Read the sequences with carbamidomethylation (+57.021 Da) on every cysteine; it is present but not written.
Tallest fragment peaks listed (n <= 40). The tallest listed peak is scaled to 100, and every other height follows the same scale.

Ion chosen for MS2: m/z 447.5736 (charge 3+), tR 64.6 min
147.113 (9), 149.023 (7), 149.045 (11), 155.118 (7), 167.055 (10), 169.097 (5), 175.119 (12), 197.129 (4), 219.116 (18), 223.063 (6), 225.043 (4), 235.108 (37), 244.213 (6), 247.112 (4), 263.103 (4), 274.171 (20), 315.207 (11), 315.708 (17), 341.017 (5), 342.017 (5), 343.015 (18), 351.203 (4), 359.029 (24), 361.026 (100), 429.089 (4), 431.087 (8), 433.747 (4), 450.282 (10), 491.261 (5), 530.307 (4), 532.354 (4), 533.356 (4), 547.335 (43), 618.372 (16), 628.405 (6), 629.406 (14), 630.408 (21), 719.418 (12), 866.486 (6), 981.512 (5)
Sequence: M[Oxidation]VLDFTAPFKR
Match confidence: 99%
Calculated monoisotopic mass: 1339.6958 Da
Matched intensity: 31%
Cleavages seen: 8 of 10
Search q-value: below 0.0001
Protein: Lysine--tRNA ligase (EHI_047810, C4M7X2)
Location: 371-381
Protein's organism: Entamoeba histolytica
Measured neutral mass: 1339.699 Da
Peaks accounted for: {"175.119": "y1", "450.282": "y3", "547.335": "y4", "274.171": "y4++", "618.372": "y5", "719.418": "y6", "866.486": "y7", "433.747": "y7++", "981.512": "y8", "491.261": "y8++", "247.112": "b2", "530.307": "y4-NH3", "219.116": "a2"}

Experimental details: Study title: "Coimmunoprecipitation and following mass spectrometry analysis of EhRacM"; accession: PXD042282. Taxonomy: Entamoeba histolytica HM-1:IMSS. Sample details: strain: HM-1:IMSS; material: trophozoites; genotype: HA-EhRacM overexpression; treatment: DSP crosslinking; medium: BIS medium; extract: anti-HA co-immunoprecipitation eluate. enzyme=trypsin. Instrument of acquisition: Orbitrap Fusion Lumos.